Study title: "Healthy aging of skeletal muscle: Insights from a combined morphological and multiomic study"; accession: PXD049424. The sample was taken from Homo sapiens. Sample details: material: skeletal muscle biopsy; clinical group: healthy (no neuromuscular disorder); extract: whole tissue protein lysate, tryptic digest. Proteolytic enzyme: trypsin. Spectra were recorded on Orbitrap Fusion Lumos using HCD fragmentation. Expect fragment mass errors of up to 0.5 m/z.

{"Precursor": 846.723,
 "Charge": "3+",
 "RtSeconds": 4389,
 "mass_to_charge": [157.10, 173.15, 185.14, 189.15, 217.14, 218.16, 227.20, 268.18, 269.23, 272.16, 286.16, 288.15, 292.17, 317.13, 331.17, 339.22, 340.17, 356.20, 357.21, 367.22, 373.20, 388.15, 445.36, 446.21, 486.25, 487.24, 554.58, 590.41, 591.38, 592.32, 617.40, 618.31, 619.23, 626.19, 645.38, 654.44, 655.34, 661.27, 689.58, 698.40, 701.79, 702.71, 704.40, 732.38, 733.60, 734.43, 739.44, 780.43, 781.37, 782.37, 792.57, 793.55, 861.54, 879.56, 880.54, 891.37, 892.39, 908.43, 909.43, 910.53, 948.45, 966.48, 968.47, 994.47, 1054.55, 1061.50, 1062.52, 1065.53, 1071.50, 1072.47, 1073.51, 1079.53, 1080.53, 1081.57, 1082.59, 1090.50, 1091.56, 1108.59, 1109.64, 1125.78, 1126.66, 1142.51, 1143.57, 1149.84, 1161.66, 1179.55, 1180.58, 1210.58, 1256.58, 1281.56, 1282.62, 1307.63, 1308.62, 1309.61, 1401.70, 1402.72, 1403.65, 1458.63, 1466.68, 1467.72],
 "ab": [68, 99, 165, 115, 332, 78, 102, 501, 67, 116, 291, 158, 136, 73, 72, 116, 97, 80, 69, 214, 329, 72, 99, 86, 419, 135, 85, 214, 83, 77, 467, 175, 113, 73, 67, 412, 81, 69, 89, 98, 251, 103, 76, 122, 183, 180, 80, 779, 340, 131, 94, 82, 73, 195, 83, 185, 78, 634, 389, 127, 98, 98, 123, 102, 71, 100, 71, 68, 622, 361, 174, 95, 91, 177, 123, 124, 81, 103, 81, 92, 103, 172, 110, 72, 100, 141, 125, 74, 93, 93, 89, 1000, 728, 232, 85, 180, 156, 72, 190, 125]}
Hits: unidentified
Measured neutral mass: 2537.147 Da